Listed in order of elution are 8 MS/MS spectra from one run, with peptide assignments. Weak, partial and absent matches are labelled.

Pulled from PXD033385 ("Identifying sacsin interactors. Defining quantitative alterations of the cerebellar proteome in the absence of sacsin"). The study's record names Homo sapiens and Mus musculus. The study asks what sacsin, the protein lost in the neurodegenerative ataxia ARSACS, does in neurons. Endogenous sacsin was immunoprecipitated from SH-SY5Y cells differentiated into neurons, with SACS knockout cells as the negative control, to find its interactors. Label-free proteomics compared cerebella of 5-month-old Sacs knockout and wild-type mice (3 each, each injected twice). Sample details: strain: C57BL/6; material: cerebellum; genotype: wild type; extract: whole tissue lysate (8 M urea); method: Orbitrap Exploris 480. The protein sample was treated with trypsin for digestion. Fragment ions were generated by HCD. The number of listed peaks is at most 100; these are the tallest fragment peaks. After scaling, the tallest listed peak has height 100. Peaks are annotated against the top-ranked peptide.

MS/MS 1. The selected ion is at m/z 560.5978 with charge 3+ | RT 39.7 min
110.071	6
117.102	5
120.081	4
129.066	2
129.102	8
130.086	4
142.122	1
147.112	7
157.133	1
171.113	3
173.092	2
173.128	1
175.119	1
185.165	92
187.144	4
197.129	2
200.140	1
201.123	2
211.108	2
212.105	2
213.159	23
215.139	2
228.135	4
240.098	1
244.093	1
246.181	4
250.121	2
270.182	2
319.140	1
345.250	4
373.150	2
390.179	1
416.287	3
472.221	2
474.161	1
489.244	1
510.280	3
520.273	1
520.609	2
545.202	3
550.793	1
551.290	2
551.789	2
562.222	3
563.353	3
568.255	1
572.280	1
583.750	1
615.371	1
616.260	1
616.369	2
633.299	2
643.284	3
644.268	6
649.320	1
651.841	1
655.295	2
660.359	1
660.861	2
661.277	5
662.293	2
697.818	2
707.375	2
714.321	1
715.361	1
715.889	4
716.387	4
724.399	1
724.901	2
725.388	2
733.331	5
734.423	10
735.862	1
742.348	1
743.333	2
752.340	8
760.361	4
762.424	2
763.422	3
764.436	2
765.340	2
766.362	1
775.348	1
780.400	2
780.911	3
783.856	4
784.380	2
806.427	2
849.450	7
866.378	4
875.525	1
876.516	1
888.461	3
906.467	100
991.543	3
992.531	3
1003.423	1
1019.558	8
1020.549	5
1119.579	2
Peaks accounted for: y1 +K at 147.112 | y2 +C at 250.121 | y5 +GFN at 568.255 | y6 +S at 655.295 | y7 +P at 752.340 | y8 +N at 866.378 | y9 +H at 1003.423 | y10^2 +Y at 583.750 | y12^2 +LD at 697.818 | y13^2 +A at 733.331 | y14^2 +T at 783.856 | b2 +LT at 215.139 | y1-H2O at 129.102 | y1-NH3 at 130.086 | y6-H2O^2 at 319.140 | y14-NH3^2 at 775.348 | b2-H2O at 197.129 | a2 at 187.144 | imm. H at 110.071 | imm. F at 120.081
Sequences that fit:
1. LTALDYHNPSGFNCK (90%)
Calculated monoisotopic mass: 1678.7773 Da | Mass error: -3.4 ppm | Explained intensity: 15% | Taxon: Mus musculus

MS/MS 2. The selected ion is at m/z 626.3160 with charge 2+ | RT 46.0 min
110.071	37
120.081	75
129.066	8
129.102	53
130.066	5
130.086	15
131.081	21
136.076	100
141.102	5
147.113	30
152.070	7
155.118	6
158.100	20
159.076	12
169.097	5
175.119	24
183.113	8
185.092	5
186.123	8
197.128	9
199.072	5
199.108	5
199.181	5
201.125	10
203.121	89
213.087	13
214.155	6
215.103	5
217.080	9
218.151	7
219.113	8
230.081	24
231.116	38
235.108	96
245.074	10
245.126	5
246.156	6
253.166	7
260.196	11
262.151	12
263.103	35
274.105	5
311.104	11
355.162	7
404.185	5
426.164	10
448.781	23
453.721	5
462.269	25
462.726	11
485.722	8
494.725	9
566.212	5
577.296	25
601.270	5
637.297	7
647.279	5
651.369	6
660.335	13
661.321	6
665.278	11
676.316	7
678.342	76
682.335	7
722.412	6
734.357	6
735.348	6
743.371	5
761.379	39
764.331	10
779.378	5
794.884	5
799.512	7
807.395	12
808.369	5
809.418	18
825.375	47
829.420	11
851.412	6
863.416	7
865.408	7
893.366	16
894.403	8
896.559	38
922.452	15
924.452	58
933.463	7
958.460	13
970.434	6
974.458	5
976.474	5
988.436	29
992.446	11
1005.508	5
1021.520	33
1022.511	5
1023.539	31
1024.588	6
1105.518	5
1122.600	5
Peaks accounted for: nothing assigned
Sequences that fit: no reliable match

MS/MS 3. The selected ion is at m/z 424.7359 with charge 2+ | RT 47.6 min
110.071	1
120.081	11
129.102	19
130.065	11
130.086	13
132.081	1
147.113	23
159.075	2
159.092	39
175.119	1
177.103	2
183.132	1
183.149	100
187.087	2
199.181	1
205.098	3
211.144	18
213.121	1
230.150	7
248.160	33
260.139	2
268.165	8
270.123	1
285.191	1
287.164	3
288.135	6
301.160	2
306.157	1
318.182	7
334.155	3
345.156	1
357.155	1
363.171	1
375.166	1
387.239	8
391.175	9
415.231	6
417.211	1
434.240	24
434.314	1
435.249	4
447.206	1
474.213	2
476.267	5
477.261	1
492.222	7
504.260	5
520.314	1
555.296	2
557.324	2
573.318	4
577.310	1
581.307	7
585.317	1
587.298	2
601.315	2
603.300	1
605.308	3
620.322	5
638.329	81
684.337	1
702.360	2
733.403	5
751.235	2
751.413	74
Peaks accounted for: y1 +K at 147.113 | y2 +T at 248.160 | y3 +W at 434.240 | y4 +F at 581.307 | y5 +G at 638.329 | y6 +L at 751.413 | b2 +PL at 211.144 | b3 +G at 268.165 | b4 +F at 415.231 | b5 +W at 601.315 | b6 +T at 702.360 | y1-H2O at 129.102 | y1-NH3 at 130.086 | y2-H2O at 230.150 | y3-NH3 at 417.211 | y5-H2O at 620.322 | y6-H2O at 733.403 | a2 at 183.149 | a4 at 387.239 | a5 at 573.318 | GF-CO internal at 177.103 | GF internal at 205.098 | WT-CO internal at 260.139 | WT-H2O internal at 270.123 | WT internal at 288.135 | FW-CO internal at 306.157 | LGF internal at 318.182 | FW internal at 334.155 | GFW internal at 391.175 | GFWT internal at 492.222 | LGFW internal at 504.260 | imm. F at 120.081 | imm. W at 159.092
Sequences that fit:
1. PLGFWTK (99%)
Calculated monoisotopic mass: 847.4592 Da | Mass error: -2.3 ppm | Explained intensity: 89%

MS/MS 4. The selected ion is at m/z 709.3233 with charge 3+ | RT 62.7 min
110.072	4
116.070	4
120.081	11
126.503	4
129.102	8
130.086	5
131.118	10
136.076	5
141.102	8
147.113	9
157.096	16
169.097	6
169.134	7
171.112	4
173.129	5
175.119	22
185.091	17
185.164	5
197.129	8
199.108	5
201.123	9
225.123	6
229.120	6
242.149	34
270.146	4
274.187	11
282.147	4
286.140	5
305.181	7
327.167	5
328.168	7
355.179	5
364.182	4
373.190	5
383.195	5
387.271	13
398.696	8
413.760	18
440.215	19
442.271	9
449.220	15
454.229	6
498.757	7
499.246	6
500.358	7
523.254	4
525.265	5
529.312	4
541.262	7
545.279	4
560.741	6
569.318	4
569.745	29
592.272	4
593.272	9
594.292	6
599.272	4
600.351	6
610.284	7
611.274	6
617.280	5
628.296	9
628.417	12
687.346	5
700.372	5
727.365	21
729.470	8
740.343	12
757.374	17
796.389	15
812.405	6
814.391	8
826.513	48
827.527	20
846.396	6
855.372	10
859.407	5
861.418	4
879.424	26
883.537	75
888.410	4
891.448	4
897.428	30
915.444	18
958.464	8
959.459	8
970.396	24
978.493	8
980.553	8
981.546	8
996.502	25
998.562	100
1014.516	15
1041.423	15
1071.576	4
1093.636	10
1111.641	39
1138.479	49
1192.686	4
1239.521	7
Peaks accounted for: y1 +K at 147.113 | y3 +GT at 305.181 | y5 +C(cam)Q at 593.272 | y6 +F at 740.343 | y7 +D at 855.372 | y8 +D at 970.396 | y9 +A at 1041.423 | y10 +P at 1138.479 | y10^2 at 569.745 | y11 +T at 1239.521 | b2 +LQ at 242.149 | b3 +M at 373.190 | b5 +PV at 569.318 | y1-H2O at 129.102 | y1-NH3 at 130.086 | y2-NH3^2 at 116.070 | y10-H2O^2 at 560.741 | y11-H2O^2 at 611.274 | b2-NH3 at 225.123 | b3-H2O at 355.179 | TPA internal at 270.146 | MPV internal at 328.168 | imm. F at 120.081
Sequences that fit:
1. LQMPVLGM(ox)TPADDFC(cam)QGTK picked at isotope +1 (85%)
Calculated monoisotopic mass: 2123.9690 Da | Explained intensity: 23% | Taxon: Homo sapiens

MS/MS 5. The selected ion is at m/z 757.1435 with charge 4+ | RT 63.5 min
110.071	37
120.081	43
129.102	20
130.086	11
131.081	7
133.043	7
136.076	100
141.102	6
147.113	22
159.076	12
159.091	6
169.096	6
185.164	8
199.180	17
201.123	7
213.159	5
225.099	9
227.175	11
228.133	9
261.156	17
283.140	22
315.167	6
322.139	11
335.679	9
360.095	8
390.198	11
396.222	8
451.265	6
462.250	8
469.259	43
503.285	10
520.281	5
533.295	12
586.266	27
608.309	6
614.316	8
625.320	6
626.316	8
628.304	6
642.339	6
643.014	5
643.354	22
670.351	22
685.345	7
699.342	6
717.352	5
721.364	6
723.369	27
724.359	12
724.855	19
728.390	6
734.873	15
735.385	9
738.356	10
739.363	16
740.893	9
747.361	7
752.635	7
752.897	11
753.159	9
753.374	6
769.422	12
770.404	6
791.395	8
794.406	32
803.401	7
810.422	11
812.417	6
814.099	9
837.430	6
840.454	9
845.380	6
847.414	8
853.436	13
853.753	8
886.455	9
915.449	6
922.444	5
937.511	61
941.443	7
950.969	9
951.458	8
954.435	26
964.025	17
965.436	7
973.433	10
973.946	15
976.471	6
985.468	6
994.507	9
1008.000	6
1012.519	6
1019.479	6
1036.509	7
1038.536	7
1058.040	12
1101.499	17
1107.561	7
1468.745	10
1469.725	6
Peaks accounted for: y1 +K at 147.113 | y2 +N at 261.156 | y2^2 at 131.081 | y7 at 937.511 | y7^2 at 469.259 | y15^3 at 614.316 | b2 +NL at 228.133 | y1-H2O at 129.102 | y1-NH3 at 130.086 | b16-NH3^2 at 985.468 | p-NH3^4 at 752.635 | imm. C(cam) at 133.043 | imm. Y at 136.076 | imm. W at 159.091
Sequences that fit:
1. NLLMC(cam)YLYIVKMISEDTLLTYWNK picked at isotope +1 (25%)

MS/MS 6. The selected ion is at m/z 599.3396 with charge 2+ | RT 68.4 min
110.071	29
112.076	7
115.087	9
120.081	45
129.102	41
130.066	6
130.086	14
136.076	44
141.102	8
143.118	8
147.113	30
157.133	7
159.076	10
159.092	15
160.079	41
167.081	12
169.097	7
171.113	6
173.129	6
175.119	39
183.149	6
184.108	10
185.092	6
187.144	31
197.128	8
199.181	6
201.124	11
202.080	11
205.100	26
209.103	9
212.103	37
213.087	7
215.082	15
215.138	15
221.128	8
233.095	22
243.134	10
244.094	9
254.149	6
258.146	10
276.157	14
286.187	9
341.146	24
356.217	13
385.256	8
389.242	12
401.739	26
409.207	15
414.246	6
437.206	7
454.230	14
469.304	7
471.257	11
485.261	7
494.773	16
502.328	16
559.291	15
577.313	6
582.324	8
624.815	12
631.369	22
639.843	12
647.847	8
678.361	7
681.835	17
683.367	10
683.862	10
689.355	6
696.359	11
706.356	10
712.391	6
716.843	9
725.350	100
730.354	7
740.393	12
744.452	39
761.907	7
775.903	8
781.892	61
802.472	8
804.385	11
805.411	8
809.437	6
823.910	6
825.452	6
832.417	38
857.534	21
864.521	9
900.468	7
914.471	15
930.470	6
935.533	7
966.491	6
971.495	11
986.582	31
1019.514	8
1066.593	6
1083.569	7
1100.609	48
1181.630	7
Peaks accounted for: y1 +K at 147.113 | y2 +E at 276.157 | y3 +L at 389.242 | y4 +L at 502.328 | y5 +E at 631.369 | y6 +I at 744.452 | y7 +L at 857.534 | y8 +E at 986.582 | y9 +N at 1100.609 | b2 +PN at 212.103 | b3 +E at 341.146 | b4 +L at 454.230 | b6 +IE at 696.359 | b7 +L at 809.437 | y1-H2O at 129.102 | y1-NH3 at 130.086 | y2-H2O at 258.146 | b4-NH3 at 437.206 | a2 at 184.108 | ELI internal at 356.217 | LIEL internal at 469.304 | ELIE internal at 485.261
Sequences that fit:
1. PNELIELLEK (99%)
Calculated monoisotopic mass: 1196.6653 Da | Mass error: -0.5 ppm | Explained intensity: 28%

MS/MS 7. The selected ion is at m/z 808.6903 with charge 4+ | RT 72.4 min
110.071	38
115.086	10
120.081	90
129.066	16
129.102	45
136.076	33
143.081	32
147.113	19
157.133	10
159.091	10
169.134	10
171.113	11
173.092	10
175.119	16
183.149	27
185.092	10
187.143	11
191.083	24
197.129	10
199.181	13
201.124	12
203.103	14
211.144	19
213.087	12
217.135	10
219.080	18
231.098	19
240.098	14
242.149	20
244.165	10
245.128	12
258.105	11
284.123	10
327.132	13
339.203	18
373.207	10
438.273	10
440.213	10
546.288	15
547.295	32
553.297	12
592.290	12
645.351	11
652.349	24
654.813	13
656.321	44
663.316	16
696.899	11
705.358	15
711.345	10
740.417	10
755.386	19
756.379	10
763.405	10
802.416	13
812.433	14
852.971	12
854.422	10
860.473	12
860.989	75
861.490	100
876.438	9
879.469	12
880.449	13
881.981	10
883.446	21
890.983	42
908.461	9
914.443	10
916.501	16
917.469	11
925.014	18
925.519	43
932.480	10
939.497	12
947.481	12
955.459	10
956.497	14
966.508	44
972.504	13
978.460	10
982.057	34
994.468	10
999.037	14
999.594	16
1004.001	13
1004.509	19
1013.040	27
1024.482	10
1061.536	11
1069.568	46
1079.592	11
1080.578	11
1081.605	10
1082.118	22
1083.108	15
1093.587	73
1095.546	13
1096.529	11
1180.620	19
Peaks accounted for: y1 +K at 147.113 | y3 +PE at 373.207 | y6 +PDA at 656.321 | y7 +V at 755.386 | y8 +Q at 883.446 | y10 +PL at 1093.587 | y10^2 at 547.295 | y20^2 at 1081.605 | b8 at 812.433 | b10 +SG at 956.497 | b11 +I at 1069.568 | b14^2 +PLL at 696.899 | b15^2 +S at 740.417 | b18^2 +VSD at 890.983 | b19^2 +P at 939.497 | b20^2 +F at 1013.040 | y1-H2O at 129.102 | b18-H2O^2 at 881.981 | b20-NH3^2 at 1004.509 | PDA internal at 284.123 | PLQ internal at 339.203 | QVPD internal at 440.213 | imm. F at 120.081
Sequences that fit:
1. RKGGQAVDSGIPLLSVSDPFIPLQVPDAPEK picked at isotope +1 (90%)
Calculated monoisotopic mass: 3229.7347 Da | Explained intensity: 32% | Taxon: Mus musculus

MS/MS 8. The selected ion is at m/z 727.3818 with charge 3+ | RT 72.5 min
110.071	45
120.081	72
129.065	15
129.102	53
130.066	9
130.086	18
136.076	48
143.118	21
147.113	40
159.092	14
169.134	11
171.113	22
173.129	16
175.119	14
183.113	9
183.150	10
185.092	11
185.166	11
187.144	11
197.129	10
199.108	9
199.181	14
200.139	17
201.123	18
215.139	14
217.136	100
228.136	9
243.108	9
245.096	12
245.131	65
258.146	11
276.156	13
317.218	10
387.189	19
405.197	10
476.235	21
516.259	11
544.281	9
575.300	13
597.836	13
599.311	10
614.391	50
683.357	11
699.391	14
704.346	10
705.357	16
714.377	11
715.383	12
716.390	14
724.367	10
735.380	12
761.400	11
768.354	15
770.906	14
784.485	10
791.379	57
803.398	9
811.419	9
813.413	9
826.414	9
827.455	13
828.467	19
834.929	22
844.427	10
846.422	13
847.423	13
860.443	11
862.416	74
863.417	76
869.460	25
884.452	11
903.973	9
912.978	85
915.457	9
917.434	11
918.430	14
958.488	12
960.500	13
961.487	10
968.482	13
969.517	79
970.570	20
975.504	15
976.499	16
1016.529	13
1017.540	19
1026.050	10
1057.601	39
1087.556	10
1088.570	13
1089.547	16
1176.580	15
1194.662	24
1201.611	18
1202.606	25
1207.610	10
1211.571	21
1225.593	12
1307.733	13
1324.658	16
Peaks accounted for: nothing assigned
Sequences that fit: unassigned